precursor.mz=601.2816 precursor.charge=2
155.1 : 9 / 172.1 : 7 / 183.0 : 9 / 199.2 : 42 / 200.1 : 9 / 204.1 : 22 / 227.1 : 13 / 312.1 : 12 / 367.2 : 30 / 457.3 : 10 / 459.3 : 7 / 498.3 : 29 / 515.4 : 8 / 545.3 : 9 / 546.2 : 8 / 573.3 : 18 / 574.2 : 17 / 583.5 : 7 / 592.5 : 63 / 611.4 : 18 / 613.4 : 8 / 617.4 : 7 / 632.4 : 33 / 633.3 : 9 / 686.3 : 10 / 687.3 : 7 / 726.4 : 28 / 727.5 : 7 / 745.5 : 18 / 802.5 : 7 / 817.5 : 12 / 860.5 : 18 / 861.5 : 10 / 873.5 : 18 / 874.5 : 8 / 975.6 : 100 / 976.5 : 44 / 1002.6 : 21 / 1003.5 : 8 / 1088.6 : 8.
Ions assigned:
204.1: y(2)+
367.2: y(3)+
498.3: y(4)+
611.4: y(5)+
726.4: y(6)+
873.5: y(7)+
1002.6: y(8)+
200.1: b(2)+
183.0: b(2)-NH3+
312.1: b(3)-NH3+
459.3: b(4)-NH3+
573.3: b(5)-H2O+
686.3: b(6)-H2O+
817.5: b(7)-H2O+
172.1: a(2)+
592.5: prec-H2O++
727.5: y(6)+ iso1
874.5: y(7)+ iso1
1003.5: y(8)+ iso1
Peptide call: QAEFDIMYGK, probability 0.99
Molecular formula: C54H80N12O17S; Theoretical neutral mass: 1200.5485 Da; Explained intensity: 46%; Bonds covered: 7 of 9; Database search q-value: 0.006

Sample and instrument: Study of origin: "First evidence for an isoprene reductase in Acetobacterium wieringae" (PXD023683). Proteins were digested with trypsin. The peptide ions were fragmented by HCD; the mass spectrometer was Orbitrap Fusion Lumos. Fragment masses are of low resolution, good to about 0.5 m/z.